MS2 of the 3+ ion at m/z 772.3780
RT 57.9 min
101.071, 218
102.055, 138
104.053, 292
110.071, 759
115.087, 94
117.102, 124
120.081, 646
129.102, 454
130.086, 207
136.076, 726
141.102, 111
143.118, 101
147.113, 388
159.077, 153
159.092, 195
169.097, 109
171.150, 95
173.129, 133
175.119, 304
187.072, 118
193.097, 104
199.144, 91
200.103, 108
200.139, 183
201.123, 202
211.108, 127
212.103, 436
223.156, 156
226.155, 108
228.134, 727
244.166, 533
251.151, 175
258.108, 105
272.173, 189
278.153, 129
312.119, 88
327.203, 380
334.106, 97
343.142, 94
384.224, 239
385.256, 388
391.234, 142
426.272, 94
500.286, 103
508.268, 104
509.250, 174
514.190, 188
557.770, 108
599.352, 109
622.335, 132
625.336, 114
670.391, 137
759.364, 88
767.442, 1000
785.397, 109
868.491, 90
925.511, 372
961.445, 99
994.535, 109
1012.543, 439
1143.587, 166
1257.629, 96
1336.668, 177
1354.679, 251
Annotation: 175.119 = y1 +R; 272.173 = y2 +P; 385.256 = y3 +I; 500.286 = y4 +D; 599.352 = y5 +V; 670.391 = y6 +A; 767.442 = y7 +P; 384.224 = y7²⁺; 868.491 = y8 +T; 925.511 = y9 +G; 1012.543 = y10 +S; 1143.587 = y11 +M; 1257.629 = y12 +N; 1354.679 = y13 +P; 228.134 = b2 +VQ; 327.203 = b3 +V; 426.272 = b4 +V; 759.364 = b7 +MSD; 961.445 = b9 +MA; 994.535 = y10-H2O; 1336.668 = y13-H2O; 211.108 = b2-NH3; 200.139 = a2; 141.102 = int AP-CO; 159.077 = int GT; 169.097 = int AP; 171.150 = int VV-CO; 199.144 = int VV; 212.103 = int PN; 334.106 = int MSD; 343.142 = int PNM; 101.071 = imm(Q); 104.053 = imm(M)
Ranking:
  VQVVMSDMAPNMSGTPAVDIPR - 0.99
Explained intensity: 52%
Bond coverage: 17 of 21
Observed mass: 2314.112 Da
Order taken from the database: V1-Q2, M5-D7, M8-A9

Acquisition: For digestion, trypsin was used. Note that fragmentation was by HCD.